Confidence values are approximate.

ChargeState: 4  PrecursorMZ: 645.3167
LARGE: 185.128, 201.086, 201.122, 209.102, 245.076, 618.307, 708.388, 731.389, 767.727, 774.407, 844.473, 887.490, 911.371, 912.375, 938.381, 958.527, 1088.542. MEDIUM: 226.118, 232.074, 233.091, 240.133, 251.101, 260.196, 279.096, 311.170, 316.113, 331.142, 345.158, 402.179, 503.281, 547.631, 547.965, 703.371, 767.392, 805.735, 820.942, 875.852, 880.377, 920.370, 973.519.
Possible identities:
#1 YDEGRETSPQELTEADREVLLK, 60%
Ion assignments:
a2 251.101
y2 260.196
b2 279.096
internal EAD 316.113
y14(3+) 547.631
y14(3+) 13C 547.965
y12(2+) 708.388
y20(3+) 767.392
y20(3+) 13C 767.727
y21(3+) 805.735
y14(2+) 820.942
b8-18 920.370
b8 938.381
Another precursor seems to contribute: GLC[+57.0215]AIAQAESLR/2 at m/z 644.84, with b3 331.142, b4 402.179, y6 703.371, y7 774.407, y8 887.490, y9 958.527

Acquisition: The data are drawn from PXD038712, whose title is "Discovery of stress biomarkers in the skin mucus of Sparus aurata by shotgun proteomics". Organism(s): Sparus aurata. Experimental condition: material: skin mucus; treatment: hypoxia. The protein sample was treated with trypsin for digestion. Measured on Q Exactive.